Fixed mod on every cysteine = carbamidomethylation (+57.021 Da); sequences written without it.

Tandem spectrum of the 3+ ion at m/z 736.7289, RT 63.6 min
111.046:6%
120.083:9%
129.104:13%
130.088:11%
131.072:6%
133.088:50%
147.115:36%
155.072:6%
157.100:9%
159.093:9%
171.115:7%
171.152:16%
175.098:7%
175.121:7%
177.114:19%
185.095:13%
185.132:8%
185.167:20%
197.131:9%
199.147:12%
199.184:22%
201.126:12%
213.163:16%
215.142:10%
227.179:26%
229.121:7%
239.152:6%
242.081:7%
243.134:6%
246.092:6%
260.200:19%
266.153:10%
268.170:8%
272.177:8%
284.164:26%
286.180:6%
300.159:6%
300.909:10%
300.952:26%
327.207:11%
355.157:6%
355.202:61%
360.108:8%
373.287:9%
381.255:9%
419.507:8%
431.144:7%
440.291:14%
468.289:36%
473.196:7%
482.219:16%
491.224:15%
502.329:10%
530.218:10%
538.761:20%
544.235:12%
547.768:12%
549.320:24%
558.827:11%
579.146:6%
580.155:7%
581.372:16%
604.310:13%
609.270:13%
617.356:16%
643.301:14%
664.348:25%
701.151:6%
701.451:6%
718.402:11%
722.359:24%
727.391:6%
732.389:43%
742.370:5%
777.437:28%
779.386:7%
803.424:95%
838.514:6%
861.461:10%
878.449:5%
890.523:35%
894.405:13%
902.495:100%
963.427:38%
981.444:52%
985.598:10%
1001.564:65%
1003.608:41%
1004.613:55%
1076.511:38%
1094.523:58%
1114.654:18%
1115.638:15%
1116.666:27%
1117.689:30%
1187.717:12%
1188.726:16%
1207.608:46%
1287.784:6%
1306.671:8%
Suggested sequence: N[Deamidated]HLNEIGDSLLVVADDEIIK (75%) or NHLN[Deamidated]EIGDSLLVVADDEIIK (20%)
Too few site-determining ions to place the modification firmly.
Interpreted peaks for the first candidate: 147.115 is y1, 260.200 is y2, 373.287 is y3, 502.329 is y4, 617.356 is y5, 732.389 is y6, 803.424 is y7, 902.495 is y8, 1001.564 is y9, 1114.654 is y10, 609.270 is b5, 722.359 is b6, 779.386 is b7, 894.405 is b8, 981.444 is b9, 491.224 is b9 2+, 1094.523 is b10, 547.768 is b10 2+, 1207.608 is b11, 604.310 is b11 2+, 1306.671 is b12, 129.104 is y1-H2O, 130.088 is y1-NH3, 549.320 is y10-NH3 2+, 963.427 is b9-H2O, 482.219 is b9-H2O 2+, 1076.511 is b10-H2O, 538.761 is b10-H2O 2+, 171.115 is internal IG, 171.152 is internal VV-CO, 185.167 is internal LV-CO, 199.147 is internal VV, 199.184 is internal LL-CO, 201.126 is internal SL, 213.163 is internal LV, 227.179 is internal LL, 300.159 is internal EIG, 360.108 is internal DDE, 431.144 is internal ADDE, 473.196 is internal DDEI

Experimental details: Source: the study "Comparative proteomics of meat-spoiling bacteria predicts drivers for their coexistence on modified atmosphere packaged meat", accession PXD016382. Conditions of this sample: material: bacterial cells; medium: meat simulation medium; time: exponential growth phase. Proteins were digested with trypsin. Fragmentation by HCD; spectra measured on Q Exactive HF-X.